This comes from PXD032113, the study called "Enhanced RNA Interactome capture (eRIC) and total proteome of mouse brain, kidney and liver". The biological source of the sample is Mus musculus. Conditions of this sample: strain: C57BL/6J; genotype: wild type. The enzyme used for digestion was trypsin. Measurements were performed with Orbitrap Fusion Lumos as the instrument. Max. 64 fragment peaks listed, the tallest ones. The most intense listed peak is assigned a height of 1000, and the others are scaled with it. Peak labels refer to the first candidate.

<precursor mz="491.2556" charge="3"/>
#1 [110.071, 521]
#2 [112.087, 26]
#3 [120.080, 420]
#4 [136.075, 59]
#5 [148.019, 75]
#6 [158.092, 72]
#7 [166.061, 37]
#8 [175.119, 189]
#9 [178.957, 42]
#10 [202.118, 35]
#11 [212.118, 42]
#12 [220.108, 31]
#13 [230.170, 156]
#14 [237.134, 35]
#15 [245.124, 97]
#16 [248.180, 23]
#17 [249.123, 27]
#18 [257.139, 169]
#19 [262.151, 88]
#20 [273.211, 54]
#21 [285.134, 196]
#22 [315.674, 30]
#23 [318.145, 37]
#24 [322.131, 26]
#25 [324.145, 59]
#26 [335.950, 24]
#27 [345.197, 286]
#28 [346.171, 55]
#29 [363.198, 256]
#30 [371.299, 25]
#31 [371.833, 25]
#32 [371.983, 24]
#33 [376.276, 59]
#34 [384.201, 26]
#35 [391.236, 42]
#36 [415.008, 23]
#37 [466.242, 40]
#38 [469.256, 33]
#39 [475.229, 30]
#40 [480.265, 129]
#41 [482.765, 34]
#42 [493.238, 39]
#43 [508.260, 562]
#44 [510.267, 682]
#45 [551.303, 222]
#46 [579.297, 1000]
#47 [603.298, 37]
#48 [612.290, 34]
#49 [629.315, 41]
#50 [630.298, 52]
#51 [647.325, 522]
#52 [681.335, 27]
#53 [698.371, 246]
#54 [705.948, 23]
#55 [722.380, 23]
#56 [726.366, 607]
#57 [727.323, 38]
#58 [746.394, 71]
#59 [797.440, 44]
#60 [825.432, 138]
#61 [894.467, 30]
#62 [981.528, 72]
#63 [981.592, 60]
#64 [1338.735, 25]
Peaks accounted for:
* 175.119 = y1 +R
* 262.151 = y2 +S
* 363.198 = y3 +T
* 510.267 = y4 +F
* 647.325 = y5 +H
* 746.394 = y6 +V
* 345.197 = b1 +(tmt)-D
* 508.260 = b2 +Y
* 579.297 = b3 +A
* 726.366 = b4 +F
* 825.432 = b5 +V
* 158.092 = y1-NH3
* 245.124 = y2-NH3
* 346.171 = y3-NH3
* 493.238 = y4-NH3
* 629.315 = y5-H2O
* 630.298 = y5-NH3
* 480.265 = a2
* 551.303 = a3
* 698.371 = a4
* 797.440 = a5
* 237.134 = internal-VH
* 249.123 = internal-FT
* 257.139 = internal-HF-CO
* 285.134 = internal-HF
* 384.201 = internal-FVH
* 110.071 = immonium H
* 112.087 = immonium R-NH3
* 120.080 = immonium F
* 136.075 = immonium Y
* 230.170 = tag ion
Hits: {"(tmt)-DYAFVHFTSR": 0.99}
Elemental formula: C66[13C]4H99N16[15N]O18 | Bond coverage: 9 of 9 | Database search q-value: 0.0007